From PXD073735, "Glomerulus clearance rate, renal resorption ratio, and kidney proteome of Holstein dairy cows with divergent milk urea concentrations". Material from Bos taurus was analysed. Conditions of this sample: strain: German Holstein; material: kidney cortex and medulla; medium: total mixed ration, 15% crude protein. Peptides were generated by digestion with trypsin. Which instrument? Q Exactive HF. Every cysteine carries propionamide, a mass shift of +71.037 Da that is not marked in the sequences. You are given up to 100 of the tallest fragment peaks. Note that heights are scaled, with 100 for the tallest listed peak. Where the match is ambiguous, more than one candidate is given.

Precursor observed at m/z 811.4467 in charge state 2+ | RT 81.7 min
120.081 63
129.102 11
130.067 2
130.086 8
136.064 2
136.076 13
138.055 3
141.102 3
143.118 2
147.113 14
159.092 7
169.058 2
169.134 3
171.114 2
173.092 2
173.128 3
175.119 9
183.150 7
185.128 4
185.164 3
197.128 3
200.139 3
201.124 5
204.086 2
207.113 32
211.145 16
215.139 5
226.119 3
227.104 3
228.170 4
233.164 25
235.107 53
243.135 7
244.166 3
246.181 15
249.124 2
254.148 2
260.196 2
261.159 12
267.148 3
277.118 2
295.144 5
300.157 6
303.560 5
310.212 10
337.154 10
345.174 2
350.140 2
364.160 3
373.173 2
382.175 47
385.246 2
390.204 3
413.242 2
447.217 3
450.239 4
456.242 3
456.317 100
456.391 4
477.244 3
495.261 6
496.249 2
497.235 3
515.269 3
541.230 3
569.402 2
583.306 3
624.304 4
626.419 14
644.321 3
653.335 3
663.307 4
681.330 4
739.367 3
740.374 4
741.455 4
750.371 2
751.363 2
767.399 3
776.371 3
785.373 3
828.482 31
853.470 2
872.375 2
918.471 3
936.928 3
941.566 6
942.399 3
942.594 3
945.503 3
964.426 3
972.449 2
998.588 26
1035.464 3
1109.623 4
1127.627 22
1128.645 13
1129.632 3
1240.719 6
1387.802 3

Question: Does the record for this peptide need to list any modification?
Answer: Modifications to report: none.

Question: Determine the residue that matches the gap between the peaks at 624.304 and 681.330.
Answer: Between the peaks lies a gap of 57.026, matching glycine (G), for which the residue mass is 57.021.

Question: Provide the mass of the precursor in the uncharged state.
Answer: In daltons, 1620.879, from (m/z − 1.00728) × 2.

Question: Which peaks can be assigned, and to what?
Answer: y1 +K (147.11) | y2 +V (246.18) | y4 +PL (456.32) | y5 +I (569.40) | y6 +G (626.42) | y7 +D (741.46) | y8 +S (828.48) | y9 +I (941.57) | y10 +G (998.59) | y11 +E (1127.63) | y12 +I (1240.72) | b2 +SF (235.11) | b3 +F (382.18) | b4 +I (495.26) | b5 +E (624.30) | b6 +G (681.33) | y1-H2O (129.10) | y1-NH3 (130.09) | y2-H2O (228.17) | y11-H2O (1109.62) | b4-H2O (477.24) | b6-H2O (663.31) | a2 (207.11) | internal GI-CO (143.12) | internal GI (171.11) | internal IS-CO (173.13) | internal IP-CO (183.15) | internal IS (201.12) | internal IP (211.15) | internal IE-CO (215.14) | internal FI-CO (233.16) | internal IE (243.14) | internal FI (261.16) | internal FF-CO (267.15) | internal FF (295.14) | internal IEG (300.16) | internal PLV (310.21) | internal GISD (373.17) | internal FIE (390.20) | internal IEGI (413.24) | imm(F) (120.08)

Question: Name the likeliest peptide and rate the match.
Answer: SFFIEGISDGIPLVK
Estimated confidence: 0.99
Close rivals: n/a